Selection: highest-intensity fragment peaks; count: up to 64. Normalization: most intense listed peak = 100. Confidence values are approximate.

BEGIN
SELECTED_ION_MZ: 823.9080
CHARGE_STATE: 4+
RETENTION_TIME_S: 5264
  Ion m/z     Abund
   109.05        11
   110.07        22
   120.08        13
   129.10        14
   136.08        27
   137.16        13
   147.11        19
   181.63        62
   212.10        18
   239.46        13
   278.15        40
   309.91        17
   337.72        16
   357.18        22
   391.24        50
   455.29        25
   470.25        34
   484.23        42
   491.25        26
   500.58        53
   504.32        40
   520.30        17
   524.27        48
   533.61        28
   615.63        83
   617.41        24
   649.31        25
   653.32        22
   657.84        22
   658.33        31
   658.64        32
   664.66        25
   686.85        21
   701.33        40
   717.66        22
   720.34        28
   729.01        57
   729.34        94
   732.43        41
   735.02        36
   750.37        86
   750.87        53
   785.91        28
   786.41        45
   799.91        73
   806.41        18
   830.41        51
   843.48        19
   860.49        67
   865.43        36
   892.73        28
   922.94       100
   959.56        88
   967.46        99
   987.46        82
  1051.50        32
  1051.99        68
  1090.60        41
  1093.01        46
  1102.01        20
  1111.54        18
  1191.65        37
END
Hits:
1. GVNRHEHHPLHGQVMDEQTMVQDILLMK, probability 99%
Modifications: none | Chemical formula: C140H226N44O42S3 | Precursor error: -1.0 ppm | Explained intensity: 64% | Organism: Escherichia coli | Neutral mass: 3291.603 Da | Order taken from the database: G1-H7, P9-H11, G12-Q13
Fragment matches: 110.07 = imm H | 129.10 = a2 | 147.11 = y1 | 278.15 = y2 | 357.18 = int(QDI) | 391.24 = y3 | 455.29 = int(DILL) | 484.23 = b8^2 | 500.58 = b13^3 | 504.32 = y4 | 533.61 = b14^3 | 615.63 = b16^3 | 617.41 = y5 | 649.31 = b11-17^2 | 657.84 = b11^2 | 658.64 = b17^3 | 701.33 = b18^3 | 732.43 = y6 | 735.02 = b19^3 | 750.37 = b13^2 | 799.91 = b14^2 | 830.41 = b7 | 860.49 = y7 | 865.43 = b15^2 | 892.73 = b23^3 | 922.94 = b16^2 | 959.56 = y8 | 967.46 = b8 | 987.46 = b17^2 | 1051.50 = b18^2 | 1090.60 = y9 | 1093.01 = b19-18^2 | 1102.01 = b19^2 | 1191.65 = y10

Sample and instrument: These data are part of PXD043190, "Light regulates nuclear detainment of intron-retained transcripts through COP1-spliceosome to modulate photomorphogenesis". Origin (species): Arabidopsis thaliana. Sample conditions: genotype: DCS3 overexpression (HA tag); treatment: immunoprecipitation bait DCS3 (HA tag). Digestion protease: trypsin. The instrument in this experiment was Orbitrap Fusion; ions were fragmented by HCD.